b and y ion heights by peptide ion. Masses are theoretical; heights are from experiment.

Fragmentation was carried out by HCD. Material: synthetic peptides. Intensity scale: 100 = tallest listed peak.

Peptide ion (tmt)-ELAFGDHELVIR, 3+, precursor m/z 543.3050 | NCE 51
175.119=52 = y1;288.203=11 = y2
359.213=100 = b1;387.271=11 = y3
472.297=68 = b2;500.258=3 = b7^2
500.355=25 = y4;543.334=54 = b3
629.398=17 = y5;690.402=8 = b4
747.424=6 = b5;766.457=6 = y6
862.451=23 = b6

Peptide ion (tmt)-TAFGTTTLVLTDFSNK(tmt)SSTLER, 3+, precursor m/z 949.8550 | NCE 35
175.119=71 = y1;304.162=9 = y2
331.218=44 = b1;402.255=50 = b2
518.293=6 = y4;525.311=6 = y7^2
549.323=34 = b3;582.333=6 = y8^2
605.325=9 = y5;606.345=20 = b4
625.849=6 = y9^2;692.357=19 = y6
699.383=100 = y10^2;707.393=27 = b5
756.896=6 = y11^2;807.420=13 = y12^2
808.440=34 = b6;863.962=13 = y13^2
909.488=66 = b7;913.497=11 = y14^2
970.039=9 = y15^2;1022.572=50 = b8
1049.615=14 = y7;1071.086=7 = y17^2
1078.604=10 = b16^2;1121.640=47 = b9
1122.120=7 = b17^2;1150.121=14 = y19^2
1163.658=11 = y8;1223.655=24 = y20^2
1234.724=14 = b10;1250.690=21 = y9
1259.174=13 = y21^2;1335.772=6 = b11
1337.223=24 = b21^2;1397.759=36 = y10
1450.799=20 = b12;1512.786=20 = y11
1613.833=33 = y12;1726.917=34 = y13
1825.986=13 = y14

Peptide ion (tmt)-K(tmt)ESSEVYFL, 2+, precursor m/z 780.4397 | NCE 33
279.170=13 = y2;442.234=2 = y3
445.771=2 = b4^2;510.292=42 = b5^2
559.827=75 = b6^2;587.428=1 = b1
641.358=100 = b7^2;714.892=36 = b8^2
716.471=1 = b2;1019.577=6 = b5
1118.646=8 = b6;1281.709=5 = b7

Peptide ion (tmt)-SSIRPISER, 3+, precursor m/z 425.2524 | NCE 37
175.119=56 = y1;301.169=5 = y5^2
304.162=3 = y2;317.202=8 = b1
337.213=18 = b4^2;379.219=2 = y6^2
385.740=3 = b5^2;391.194=27 = y3
404.234=55 = b2;435.761=3 = y7^2
442.282=6 = b6^2;479.277=5 = y8^2
485.798=9 = b7^2;504.278=17 = y4
517.318=22 = b3;550.319=17 = b8^2
601.330=100 = y5

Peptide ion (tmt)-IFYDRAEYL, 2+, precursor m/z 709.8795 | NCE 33
132.102=6 = y1;295.165=33 = y2
343.254=62 = b1;462.761=41 = b5^2
490.323=26 = b2;498.279=8 = b6^2
562.801=100 = b7^2;644.332=42 = b8^2
651.346=74 = y5;766.373=9 = y6
768.413=62 = b4;929.436=24 = y7
1076.505=91 = y8

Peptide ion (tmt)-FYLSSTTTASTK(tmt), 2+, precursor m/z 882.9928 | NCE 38
376.276=43 = y1;377.239=100 = b1
477.323=27 = y2;540.302=81 = b2
564.355=38 = y3;635.393=24 = y4
653.386=39 = b3;736.440=16 = y5
740.418=23 = b4;827.450=12 = b5
837.488=14 = y6;928.498=8 = b6
938.536=9 = y7;1025.568=9 = y8
1029.545=6 = b7;1112.600=21 = y9
1130.593=4 = b8;1201.630=4 = b9
1225.684=6 = y10;1288.662=2 = b10
1388.747=6 = y11

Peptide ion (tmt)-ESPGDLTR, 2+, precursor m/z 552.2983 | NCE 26
175.119=22 = y1;276.167=3 = y2
359.213=12 = b1;389.251=92 = y3
446.245=11 = b2;658.352=7 = y6
715.346=100 = b5;745.384=12 = y7
828.430=15 = b6;929.478=19 = b7

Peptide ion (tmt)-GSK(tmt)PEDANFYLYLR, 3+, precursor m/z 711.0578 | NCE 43
175.119=63 = y1;287.192=11 = b1
288.203=9 = y2;366.244=18 = b3^2
374.224=11 = b2;451.266=9 = y3
479.292=14 = b5^2;536.806=73 = b6^2
564.350=9 = y4;572.324=20 = b7^2
629.346=100 = b8^2;702.880=46 = b9^2
727.414=9 = y5;731.482=4 = b3
784.411=17 = b10^2;840.953=2 = b11^2
874.482=7 = y6;922.991=2 = y13^2
988.525=18 = y7;1059.562=36 = y8
1072.604=3 = b6;1174.589=7 = y9
1257.684=2 = b8;1303.632=2 = y10
1400.684=22 = y11

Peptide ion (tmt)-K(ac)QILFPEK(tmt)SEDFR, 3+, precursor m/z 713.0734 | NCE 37
175.119=11 = y1;264.671=2 = b2^2
321.213=2 = b3^2;322.187=100 = y2
400.276=18 = b1;437.214=4 = y3
505.777=4 = y6^2;528.334=21 = b2
618.825=7 = y8^2;641.418=22 = b3
653.289=2 = y5;692.359=4 = y9^2
742.966=2 = b8^2;748.901=3 = y10^2
754.502=18 = b4;805.443=2 = y11^2
851.003=3 = b10^2;869.472=3 = y12^2
901.571=11 = b5;908.516=32 = b11^2
982.051=3 = b12^2;1010.547=1 = y6
1236.642=7 = y8;1383.711=3 = y9
1496.795=2 = y10

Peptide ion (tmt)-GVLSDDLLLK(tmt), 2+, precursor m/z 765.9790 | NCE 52
287.192=100 = b1;376.276=25 = y1
386.260=61 = b2;489.360=11 = y2
499.344=21 = b3;586.376=7 = b4
602.444=3 = y3;701.403=19 = b5
715.528=1 = y4;816.430=50 = b6
929.514=3 = b7

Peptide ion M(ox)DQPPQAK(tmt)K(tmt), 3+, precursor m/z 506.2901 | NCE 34
263.070=7 = b2;367.270=3 = y2^2
391.128=14 = b3;402.789=5 = y3^2
466.818=5 = y4^2;515.345=37 = y5^2
563.871=100 = y6^2;627.900=2 = y7^2
685.414=2 = y8^2